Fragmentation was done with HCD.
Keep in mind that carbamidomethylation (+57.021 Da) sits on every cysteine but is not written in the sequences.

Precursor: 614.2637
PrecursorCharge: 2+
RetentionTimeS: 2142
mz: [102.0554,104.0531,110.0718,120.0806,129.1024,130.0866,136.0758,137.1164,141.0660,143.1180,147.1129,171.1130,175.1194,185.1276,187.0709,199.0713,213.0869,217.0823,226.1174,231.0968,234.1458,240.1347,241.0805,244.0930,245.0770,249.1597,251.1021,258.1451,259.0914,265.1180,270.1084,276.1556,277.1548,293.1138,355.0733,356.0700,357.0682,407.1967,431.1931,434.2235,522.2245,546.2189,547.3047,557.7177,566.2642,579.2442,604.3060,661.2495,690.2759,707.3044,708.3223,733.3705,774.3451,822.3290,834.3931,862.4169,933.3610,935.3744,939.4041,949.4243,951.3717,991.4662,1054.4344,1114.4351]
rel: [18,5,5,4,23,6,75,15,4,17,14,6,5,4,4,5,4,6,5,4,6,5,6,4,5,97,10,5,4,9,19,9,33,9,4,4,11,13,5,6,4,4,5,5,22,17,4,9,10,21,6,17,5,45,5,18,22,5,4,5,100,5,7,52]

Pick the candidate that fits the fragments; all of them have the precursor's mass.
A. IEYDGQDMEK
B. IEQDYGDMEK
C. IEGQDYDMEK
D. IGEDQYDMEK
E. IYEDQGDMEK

(E)

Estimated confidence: 99%
Explained peaks:
  951.3717 y8
  249.1597 a2
  136.0758 Y immonium
  1114.4351 y9
  822.3290 y7
  277.1548 b2
  129.1024 y1-H2O
  933.3610 y8-H2O
  707.3044 y6
  102.0554 E immonium
  579.2442 y5
  147.1129 y1
  407.1967 y3
  690.2759 y6-NH3
  293.1138 internal-YE
  265.1180 internal-YE-CO
  276.1556 y2
  130.0866 y1-NH3
  217.0823 internal-ED-CO
  258.1451 y2-H2O
  557.7177 y9++
  245.0770 internal-ED
  104.0531 M immonium
  522.2245 y4
  244.0930 internal-DQ